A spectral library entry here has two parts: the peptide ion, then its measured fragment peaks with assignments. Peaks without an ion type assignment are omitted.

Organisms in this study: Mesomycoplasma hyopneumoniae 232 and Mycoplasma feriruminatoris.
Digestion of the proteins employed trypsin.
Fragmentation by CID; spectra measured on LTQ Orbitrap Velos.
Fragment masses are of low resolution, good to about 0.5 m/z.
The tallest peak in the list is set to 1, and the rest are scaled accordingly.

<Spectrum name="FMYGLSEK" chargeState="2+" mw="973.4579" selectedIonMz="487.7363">
<m_z>696.39 251.13 697.38 533.34 279.10 827.41 363.26 442.28 534.30</m_z>
<relInt>1.00 0.31 0.31 0.17 0.16 0.06 0.05 0.03 0.03</relInt>
<annotation>"y6" "a2" "y6 M+1" "y5" "b2" "y7" "y3" "b3" "y5 M+1"</annotation>
</Spectrum>
Match confidence: confident

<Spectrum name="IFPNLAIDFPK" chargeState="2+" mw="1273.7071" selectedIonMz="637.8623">
<m_z>507.93 1014.62 1015.63 690.44 899.68 581.49 233.20 391.29 261.14 803.58 506.29 244.13 450.38 691.53 804.66</m_z>
<relInt>1.00 0.28 0.13 0.08 0.08 0.07 0.06 0.05 0.05 0.04 0.04 0.02 0.02 0.02 0.02</relInt>
<annotation>"y9++" "y9" "y9 M+1" "y6" "y8-H2O" "y10++" "a2" "y3" "b2" "y7" "y4" "y2" "y8-H2O++" "y6 M+1" "y7 M+1"</annotation>
</Spectrum>
Match confidence: confident